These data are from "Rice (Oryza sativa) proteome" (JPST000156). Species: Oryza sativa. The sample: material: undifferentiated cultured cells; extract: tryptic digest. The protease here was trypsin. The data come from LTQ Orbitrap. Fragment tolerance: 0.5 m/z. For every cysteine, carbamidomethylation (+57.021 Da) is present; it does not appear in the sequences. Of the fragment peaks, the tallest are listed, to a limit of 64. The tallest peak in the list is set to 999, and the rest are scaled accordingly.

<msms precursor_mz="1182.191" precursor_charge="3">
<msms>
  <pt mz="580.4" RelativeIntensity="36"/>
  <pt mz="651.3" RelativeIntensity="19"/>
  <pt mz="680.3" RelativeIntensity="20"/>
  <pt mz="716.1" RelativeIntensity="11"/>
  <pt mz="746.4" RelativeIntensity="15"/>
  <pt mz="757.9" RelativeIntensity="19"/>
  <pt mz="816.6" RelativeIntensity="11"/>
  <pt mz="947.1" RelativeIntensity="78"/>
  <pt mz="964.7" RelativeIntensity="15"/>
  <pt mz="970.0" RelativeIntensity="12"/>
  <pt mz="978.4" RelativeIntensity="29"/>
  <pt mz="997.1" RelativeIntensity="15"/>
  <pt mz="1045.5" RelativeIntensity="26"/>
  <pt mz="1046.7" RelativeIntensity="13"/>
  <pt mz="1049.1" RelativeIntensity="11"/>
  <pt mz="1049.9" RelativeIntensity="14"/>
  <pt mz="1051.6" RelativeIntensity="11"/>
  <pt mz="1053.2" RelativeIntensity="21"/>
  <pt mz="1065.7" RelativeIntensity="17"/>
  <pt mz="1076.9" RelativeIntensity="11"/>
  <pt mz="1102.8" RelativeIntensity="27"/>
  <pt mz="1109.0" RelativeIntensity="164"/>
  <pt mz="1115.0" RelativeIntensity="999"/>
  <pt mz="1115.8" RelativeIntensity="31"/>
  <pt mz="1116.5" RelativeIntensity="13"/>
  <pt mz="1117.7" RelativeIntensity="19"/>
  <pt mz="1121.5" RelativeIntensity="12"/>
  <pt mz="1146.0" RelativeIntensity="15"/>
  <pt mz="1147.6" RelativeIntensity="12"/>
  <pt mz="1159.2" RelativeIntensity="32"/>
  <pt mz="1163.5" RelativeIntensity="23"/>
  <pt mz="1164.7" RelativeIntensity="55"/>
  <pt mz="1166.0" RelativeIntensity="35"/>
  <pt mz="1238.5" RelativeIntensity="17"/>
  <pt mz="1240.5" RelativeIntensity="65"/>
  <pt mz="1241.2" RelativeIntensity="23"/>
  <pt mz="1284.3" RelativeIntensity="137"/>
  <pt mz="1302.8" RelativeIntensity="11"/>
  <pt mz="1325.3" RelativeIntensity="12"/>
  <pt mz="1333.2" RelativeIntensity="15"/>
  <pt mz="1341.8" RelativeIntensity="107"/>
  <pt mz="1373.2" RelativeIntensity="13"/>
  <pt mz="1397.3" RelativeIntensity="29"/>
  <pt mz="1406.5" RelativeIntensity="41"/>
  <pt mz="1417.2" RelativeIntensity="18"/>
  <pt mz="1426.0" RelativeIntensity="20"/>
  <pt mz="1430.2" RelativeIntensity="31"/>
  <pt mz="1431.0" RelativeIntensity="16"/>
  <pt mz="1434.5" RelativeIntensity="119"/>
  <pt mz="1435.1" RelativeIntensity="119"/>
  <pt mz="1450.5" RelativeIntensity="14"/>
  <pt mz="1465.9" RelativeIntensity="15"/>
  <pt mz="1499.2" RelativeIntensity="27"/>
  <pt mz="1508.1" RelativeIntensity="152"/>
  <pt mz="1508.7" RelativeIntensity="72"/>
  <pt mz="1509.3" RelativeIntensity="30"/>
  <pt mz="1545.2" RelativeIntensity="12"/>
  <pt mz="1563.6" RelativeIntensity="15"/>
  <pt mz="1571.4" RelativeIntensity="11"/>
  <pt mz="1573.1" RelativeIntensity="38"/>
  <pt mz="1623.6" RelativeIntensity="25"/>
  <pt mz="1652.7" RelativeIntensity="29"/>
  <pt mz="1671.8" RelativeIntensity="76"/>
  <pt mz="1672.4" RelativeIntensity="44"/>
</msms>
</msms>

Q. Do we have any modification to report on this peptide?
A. No, nothing to report.

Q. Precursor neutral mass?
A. The expression (m/z − 1.00728) × 3 evaluates to 3543.551 Da.

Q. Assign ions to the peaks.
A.
mz,ion
1045.5,y(8)
580.4,y(9)++
947.1,y(17)++
1053.2,y(19)++
1284.3,y(23)++
1341.8,y(24)++
1435.1,y(26)++
1508.1,y(27)++
1573.1,y(28)++
1671.8,y(30)++
1115.0,y(30)+++
978.4,b(9)
1652.7,b(15)
1499.2,y(27)-H2O++
1109.0,y(30)-H2O+++
1046.7,y(8) isotope

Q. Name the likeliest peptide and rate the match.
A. AMPTEFGEDSPYDLVSSSGQSTVNPSDWTFHR
Probability correct: 0.99

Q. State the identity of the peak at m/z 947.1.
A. m/z 947.1 is due to y(17)++, that is, the last 17 residues (SSSGQSTVNPSDWTFHR), charge 2+.

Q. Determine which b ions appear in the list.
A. b9 and b15.

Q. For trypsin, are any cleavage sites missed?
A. No missed cleavages.

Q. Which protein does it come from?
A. GDSL esterase/lipase WDL1 (WDL1, Q7XXR3), residues 224 to 255.